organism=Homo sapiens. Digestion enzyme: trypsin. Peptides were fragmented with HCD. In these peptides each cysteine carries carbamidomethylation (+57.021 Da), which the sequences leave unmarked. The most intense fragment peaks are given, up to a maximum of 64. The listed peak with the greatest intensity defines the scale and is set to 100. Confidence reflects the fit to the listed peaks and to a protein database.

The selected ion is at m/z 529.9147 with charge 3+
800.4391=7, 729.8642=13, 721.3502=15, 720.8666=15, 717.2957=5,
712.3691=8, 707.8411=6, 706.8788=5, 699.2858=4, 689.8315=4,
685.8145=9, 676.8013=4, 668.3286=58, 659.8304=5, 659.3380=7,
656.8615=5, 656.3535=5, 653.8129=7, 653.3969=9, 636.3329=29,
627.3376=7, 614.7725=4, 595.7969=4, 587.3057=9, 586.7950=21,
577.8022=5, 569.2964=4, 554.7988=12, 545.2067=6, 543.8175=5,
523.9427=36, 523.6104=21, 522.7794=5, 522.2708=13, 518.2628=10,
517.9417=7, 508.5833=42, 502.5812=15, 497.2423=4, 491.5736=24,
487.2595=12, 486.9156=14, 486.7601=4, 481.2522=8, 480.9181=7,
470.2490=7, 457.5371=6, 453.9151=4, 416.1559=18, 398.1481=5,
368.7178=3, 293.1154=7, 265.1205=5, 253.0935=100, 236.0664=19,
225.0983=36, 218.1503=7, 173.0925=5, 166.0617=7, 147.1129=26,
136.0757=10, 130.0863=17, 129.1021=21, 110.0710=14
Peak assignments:
147.1129 y1
218.1503 y2
653.3969 y6
486.7601 y9(2+)
522.2708 y10(2+)
586.7950 y11(2+)
668.3286 y12(2+)
491.5736 y13(3+)
253.0935 b2
416.1559 b3
545.2067 b4
717.2957 b6
614.7725 b10(2+)
129.1021 y1-H2O
130.0863 y1-NH3
554.7988 y11-CH4SO(2+)
636.3329 y12-CH4SO(2+)
398.1481 b3-H2O
699.2858 b6-H2O
676.8013 b12-H2O(2+)
225.0983 a2
508.5833 prec-CH4SO(3+)
173.0925 internal AT
265.1205 internal YE-CO
293.1154 internal YE
110.0710 H immonium
136.0757 Y immonium
Rank 1: DHYEATAM(ox)HRAAAK
Certainty: 0.99
Alternative assignments: none
PTMs: oxidation on M8 | Elemental formula: C66H102N22O22S | Calculated mass: 1586.7260 Da | Source protein: 26S proteasome non-ATPase regulatory subunit 10 (PSMD10, O75832) | Residues: 136-149 | Organism: Homo sapiens | Observed mass: 1586.722 Da | Stretches of unproven order: A7-M8, H9-R10